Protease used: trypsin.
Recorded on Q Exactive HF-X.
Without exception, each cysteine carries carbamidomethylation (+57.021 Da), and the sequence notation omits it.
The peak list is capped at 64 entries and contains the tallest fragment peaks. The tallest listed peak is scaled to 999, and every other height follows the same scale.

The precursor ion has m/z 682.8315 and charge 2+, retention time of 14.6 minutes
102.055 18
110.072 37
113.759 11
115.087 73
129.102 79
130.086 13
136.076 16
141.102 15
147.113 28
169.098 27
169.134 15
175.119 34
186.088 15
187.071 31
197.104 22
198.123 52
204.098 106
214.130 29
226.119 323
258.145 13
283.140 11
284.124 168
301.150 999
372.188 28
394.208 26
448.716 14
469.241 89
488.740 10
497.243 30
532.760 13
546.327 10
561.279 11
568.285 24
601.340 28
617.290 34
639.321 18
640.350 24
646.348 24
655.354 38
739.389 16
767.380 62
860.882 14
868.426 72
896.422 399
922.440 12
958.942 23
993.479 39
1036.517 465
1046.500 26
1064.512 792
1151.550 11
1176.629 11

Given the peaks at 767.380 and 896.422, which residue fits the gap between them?
The interval measures 129.042 and matches glutamate (E), residue mass 129.043.

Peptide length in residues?
14 residues long.

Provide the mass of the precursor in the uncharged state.
Evaluating 2 × (m/z − 1.00728) gives 1363.648 Da.

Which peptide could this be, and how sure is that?
GRPQEAGAEPAPQG
How sure: 99%

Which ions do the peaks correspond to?
imm(E) at 102.06, internal PA-CO at 141.10, internal PA at 169.10, y2-H2O at 186.09, y2-NH3 at 187.07, b2-NH3 at 197.10, internal PQ-CO at 198.12, y2 at 204.10, b2 at 214.13, internal PQ at 226.12, y3-H2O at 283.14, y3-NH3 at 284.12, y3 at 301.15, y4 at 372.19, internal PAPQ at 394.21, b9^2+ at 448.72, y5 at 469.24, b10^2+ at 497.24, b11^2+ at 532.76, b5 at 568.29, b6 at 639.32, a8 at 739.39, b8 at 767.38, a9 at 868.43, b9 at 896.42, b10 at 993.48, a11 at 1036.52, b11-H2O at 1046.50, b11 at 1064.51

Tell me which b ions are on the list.
b2, b5, b6, b8, b9, b10 and b11.

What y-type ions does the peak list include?
y2, y3, y4 and y5.

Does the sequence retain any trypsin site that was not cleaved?
Missed sites: 0.